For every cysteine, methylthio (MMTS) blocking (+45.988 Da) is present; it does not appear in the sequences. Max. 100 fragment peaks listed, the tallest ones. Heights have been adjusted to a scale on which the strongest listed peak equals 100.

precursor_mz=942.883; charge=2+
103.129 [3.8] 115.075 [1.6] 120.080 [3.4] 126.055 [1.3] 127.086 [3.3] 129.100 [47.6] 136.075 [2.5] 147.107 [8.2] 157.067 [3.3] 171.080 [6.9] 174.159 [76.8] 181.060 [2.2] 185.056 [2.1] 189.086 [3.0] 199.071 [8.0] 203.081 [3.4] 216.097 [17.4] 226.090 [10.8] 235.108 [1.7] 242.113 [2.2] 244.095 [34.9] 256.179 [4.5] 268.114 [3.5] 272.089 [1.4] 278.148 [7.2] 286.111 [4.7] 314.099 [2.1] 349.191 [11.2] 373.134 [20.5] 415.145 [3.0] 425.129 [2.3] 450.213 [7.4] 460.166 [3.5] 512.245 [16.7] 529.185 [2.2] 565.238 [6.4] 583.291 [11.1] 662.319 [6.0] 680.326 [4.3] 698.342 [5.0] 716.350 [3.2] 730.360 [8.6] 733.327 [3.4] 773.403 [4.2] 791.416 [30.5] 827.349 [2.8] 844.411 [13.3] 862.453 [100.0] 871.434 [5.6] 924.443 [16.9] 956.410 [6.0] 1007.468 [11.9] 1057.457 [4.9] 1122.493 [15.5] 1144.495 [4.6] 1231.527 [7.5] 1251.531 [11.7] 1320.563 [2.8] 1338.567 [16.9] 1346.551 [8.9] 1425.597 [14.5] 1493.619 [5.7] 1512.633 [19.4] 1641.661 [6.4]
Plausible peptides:
1. NEESSSEDYNFAYAMK (99%)
Theoretical neutral mass: 1883.7520 Da
Bonds covered: 13 of 15
Observed mass: 1883.751 Da
Residues the ladder does not order: N1-E2, M15-K16
Labelled peaks: 120.080: imm(F), 136.075: imm(Y), 216.097: a2, 244.095: b2, 278.148: y2, 349.191: y3, 373.134: b3, 460.166: b4, 512.245: y4, 529.185: b5-H2O, 583.291: y5, 730.360: y6, 844.411: y7, 1007.468: y8, 1122.493: y9, 1251.531: y10, 1320.563: y11-H2O, 1338.567: y11, 1425.597: y12, 1512.633: y13, 1641.661: y14

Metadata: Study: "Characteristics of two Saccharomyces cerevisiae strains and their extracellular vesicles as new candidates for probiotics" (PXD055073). Species: Saccharomyces cerevisiae. Recorded for this sample: material: extracellular vesicles. Digestion was done with trypsin. Tandem mass spectra were obtained on Q Exactive.